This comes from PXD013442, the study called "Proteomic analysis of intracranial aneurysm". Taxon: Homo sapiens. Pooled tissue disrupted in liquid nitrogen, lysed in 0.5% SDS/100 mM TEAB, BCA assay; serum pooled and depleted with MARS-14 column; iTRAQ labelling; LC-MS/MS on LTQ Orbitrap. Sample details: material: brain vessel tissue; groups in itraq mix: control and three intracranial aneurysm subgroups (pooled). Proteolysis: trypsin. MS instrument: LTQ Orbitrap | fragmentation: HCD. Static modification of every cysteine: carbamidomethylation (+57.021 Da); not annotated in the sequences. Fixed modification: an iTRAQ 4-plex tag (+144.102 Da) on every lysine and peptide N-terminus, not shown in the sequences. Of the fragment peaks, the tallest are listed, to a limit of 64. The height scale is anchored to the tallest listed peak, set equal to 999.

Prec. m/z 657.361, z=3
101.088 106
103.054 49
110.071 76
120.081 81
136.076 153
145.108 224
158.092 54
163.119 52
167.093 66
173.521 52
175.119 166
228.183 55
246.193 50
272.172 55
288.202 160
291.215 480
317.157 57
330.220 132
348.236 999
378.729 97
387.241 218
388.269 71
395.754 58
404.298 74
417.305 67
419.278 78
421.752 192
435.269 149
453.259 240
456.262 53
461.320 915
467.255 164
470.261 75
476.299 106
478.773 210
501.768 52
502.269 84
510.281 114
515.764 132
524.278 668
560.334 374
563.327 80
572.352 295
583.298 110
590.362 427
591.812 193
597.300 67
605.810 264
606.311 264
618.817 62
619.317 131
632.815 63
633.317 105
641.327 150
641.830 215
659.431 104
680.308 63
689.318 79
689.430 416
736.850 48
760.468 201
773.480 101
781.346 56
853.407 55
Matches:
1. KLENCNYAVELGK 0.95
Modifications: only the fixed ones | Bonds covered: 11 of 12
Fragment ions: 348.24 [y2], 461.32 [y3], 524.28 [b6^2+], 291.22 [y1], 590.36 [y4], 689.43 [y5], 572.35 [y4-H2O], 606.31 [b7^2+ iso1], 605.81 [b7^2+], 453.26 [y7-H2O^2+], 145.11 [tag ion], 387.24 [b4^2+], 641.83 [b8^2+ iso1], 760.47 [y6], 467.26 [b5^2+], 136.08 [Imm-Y], 641.33 [b8^2+], 515.76 [b6-NH3^2+], 330.22 [b3^2+], 510.28 [y8-H2O^2+], 659.43 [b3], 773.48 [b4], 378.73 [b4-NH3^2+], 597.30 [b7-NH3^2+], 417.31 [b1], 632.82 [b8-NH3^2+]